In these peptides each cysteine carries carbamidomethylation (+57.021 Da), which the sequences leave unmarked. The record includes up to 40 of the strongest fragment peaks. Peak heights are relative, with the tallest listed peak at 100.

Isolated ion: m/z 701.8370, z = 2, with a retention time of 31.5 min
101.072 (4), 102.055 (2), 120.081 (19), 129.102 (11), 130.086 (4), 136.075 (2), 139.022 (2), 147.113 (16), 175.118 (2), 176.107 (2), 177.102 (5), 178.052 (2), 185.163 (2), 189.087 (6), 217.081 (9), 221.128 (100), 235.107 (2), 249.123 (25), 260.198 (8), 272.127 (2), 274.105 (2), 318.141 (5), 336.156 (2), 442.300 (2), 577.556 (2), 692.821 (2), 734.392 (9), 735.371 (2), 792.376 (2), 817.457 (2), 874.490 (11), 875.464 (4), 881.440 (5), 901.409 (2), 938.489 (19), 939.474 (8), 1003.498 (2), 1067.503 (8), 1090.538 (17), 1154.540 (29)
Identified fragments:
m/z 102.055: immonium E
m/z 120.081: immonium F
m/z 129.102: y1-H2O
m/z 130.086: y1-NH3
m/z 147.113: y1
m/z 189.087: int(SE-CO)
m/z 217.081: int(SE)
m/z 221.128: a2
m/z 235.107: int(FS)
m/z 249.123: b2
m/z 260.198: y2
m/z 274.105: int(SEG)
m/z 318.141: b3-H2O
m/z 336.156: b3
m/z 692.821: precursor-H2O(2+)
m/z 734.392: y6
m/z 817.457: y7-CH4SO
m/z 881.440: y7
m/z 938.489: y8
m/z 1067.503: y9
m/z 1154.540: y10
Proposed peptide: TFSEGFNM(ox)NVIK
Match confidence: secure
Not ruled out: none
Modifications: oxidation on M8
Calculated mass: 1401.6599 Da
Precursor error: -0.3 ppm
Intensity explained: 80%
Cleavages seen: 7 of 11
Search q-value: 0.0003
Taxon: Bacillus subtilis
Neutral mass: 1401.659 Da
Order taken from the database: T1-F2, N7-V10

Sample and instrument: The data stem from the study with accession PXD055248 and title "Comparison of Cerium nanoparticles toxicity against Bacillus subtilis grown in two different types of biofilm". Organism(s): Bacillus subtilis. Cell pellets lysed in urea/CTAB buffer, proteins embedded in photopolymerised polyacrylamide plugs, reduced, alkylated, in-gel trypsin digestion; nanoLC C18 (nanoACQUITY) coupled to Q Exactive Plus, positive mode, top-10 data-dependent HCD. Conditions of this sample: strain: NCIB3610. Proteins were cut into peptides with trypsin.